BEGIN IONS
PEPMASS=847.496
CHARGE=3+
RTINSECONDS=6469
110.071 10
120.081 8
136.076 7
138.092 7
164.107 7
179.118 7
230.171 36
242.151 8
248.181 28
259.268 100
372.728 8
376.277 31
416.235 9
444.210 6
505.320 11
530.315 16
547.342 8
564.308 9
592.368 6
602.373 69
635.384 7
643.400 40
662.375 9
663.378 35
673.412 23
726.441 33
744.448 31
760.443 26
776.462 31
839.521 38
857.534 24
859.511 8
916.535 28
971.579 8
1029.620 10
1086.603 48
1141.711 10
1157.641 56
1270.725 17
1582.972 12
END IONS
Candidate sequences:
1. [TMT6plex]-ATQITLNN[Deamidated]ALQLIGVSAPEK[TMT6plex]: confident
Formula: C107[13C]8H196N26[15N]2O35 | Source protein: Arginine--tRNA ligase (argS, P46906) | Protein positions: 536-555 | Species: Bacillus subtilis | Observed mass: 2539.466 Da
Interpreted peaks: tag ion (230.171) | int. QI (242.151) | y1 (376.277) | int. TLNN[Deamidated] (444.210) | y2 (505.320) | b3 (530.315) | y3 (602.373) | b4 (643.400) | y4 (673.412) | b5-H2O (726.441) | b5 (744.448) | y5 (760.443) | b6-H2O (839.521) | b6 (857.534) | y6 (859.511) | y7 (916.535) | b7 (971.579) | y8 (1029.620) | b8 (1086.603) | b9 (1157.641) | b10 (1270.725)

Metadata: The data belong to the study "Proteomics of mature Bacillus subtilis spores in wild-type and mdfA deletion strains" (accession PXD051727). Organism: Bacillus subtilis PY79. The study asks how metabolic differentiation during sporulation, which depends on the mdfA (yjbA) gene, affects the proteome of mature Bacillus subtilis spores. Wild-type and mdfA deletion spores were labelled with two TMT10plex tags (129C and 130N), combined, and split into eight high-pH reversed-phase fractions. The sample: strain: PY79; material: mature spores; extract: high pH reversed-phase peptide fraction; fraction: 7. The protease used was trypsin. Acquisition instrument: Orbitrap Fusion.